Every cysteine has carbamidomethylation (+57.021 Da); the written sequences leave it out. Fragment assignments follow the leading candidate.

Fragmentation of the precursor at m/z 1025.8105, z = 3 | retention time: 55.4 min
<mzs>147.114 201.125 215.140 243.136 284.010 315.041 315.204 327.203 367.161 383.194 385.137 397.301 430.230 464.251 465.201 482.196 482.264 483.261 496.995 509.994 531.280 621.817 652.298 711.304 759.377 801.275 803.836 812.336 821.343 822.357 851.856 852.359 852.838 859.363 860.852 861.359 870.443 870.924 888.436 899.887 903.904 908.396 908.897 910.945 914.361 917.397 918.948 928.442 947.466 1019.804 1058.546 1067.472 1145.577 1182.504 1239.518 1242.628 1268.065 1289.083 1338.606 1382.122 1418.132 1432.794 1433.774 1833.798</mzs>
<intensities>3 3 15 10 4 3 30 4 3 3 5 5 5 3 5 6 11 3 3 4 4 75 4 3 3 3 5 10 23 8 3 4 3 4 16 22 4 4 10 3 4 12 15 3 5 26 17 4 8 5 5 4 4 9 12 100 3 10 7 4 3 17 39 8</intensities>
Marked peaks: y1 +K = 147.11, y3 +PA = 315.20, y4 +D = 430.23, y5 +T = 531.28, y7 +DI = 759.38, y8 +E = 888.44, y10 +GI = 1058.55, y11 +S = 1145.58, y12 +P = 1242.63, y12++ = 621.82, y18++ = 918.95, y19++ +G = 947.47, b2 +EL = 243.14, b11 = 1067.47, b12 +D = 1182.50, b13 +G = 1239.52, b18++ = 860.85, b19 +L = 1833.80, b19++ = 917.40, y2-NH3 = 201.13, b4-H2O = 383.19, b5-H2O = 482.26, b18-H2O++ = 851.86, b18-NH3++ = 852.36, b19-H2O++ = 908.40, b19-NH3++ = 908.90, a2 = 215.14, prec-H2O+++ = 1019.80, internal DGPP = 367.16, internal DDGP = 385.14, b18++ iso1 = 861.36
Candidate sequences:
  ELASVNGHSGDDGPPGDDLPSGIEDITDPAK - highly likely
Theoretical neutral mass: 3074.3952 Da
Error: +4.7 ppm
Intensity explained: 68%
From protein: Pre-mRNA-processing factor 39 (PRPF39, Q86UA1)
Location: 271-301
Residues whose order the peaks leave open: E1-L2, A3-D11, P14-D18, G22-I23, D25-I26, P29-A30

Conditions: Taxon: Homo sapiens. Proteolysis: trypsin. Fragmentation by HCD.